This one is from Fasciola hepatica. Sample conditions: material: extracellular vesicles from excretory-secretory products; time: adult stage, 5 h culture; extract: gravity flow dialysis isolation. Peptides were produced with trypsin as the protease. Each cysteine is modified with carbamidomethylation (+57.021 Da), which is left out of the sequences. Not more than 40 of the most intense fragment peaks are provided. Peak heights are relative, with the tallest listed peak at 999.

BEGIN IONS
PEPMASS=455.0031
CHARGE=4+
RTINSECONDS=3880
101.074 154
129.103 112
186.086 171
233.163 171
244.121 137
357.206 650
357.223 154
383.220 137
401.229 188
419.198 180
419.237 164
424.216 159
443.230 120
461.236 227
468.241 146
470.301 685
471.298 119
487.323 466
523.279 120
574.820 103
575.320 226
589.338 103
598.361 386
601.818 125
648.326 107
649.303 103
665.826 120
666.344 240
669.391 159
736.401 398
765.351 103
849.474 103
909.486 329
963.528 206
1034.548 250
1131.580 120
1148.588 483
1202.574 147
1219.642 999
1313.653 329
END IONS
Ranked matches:
1. KDLLQANANIFKEQGK | very high
Mods: none
Elemental formula: C80H133N23O25
Calculated monoisotopic mass: 1815.9843 Da
Intensity explained: 51%
Bond coverage: 9 of 15
Measured neutral mass: 1815.983 Da
Stretches of unproven order: K1-L4, E13-K16
Assigned peaks: 129.103 (y1-H2O+), 186.086 (int. AN), 383.220 (b7-H2O++), 443.230 (y4-H2O+), 461.236 (y4+), 470.301 (b4+), 589.338 (y5+), 598.361 (b5+), 601.818 (y11-NH3++), 669.391 (b6+), 736.401 (y6+), 849.474 (y7+), 963.528 (y8+), 1034.548 (y9+), 1131.580 (y10-NH3+), 1148.588 (y10+), 1219.642 (y11+)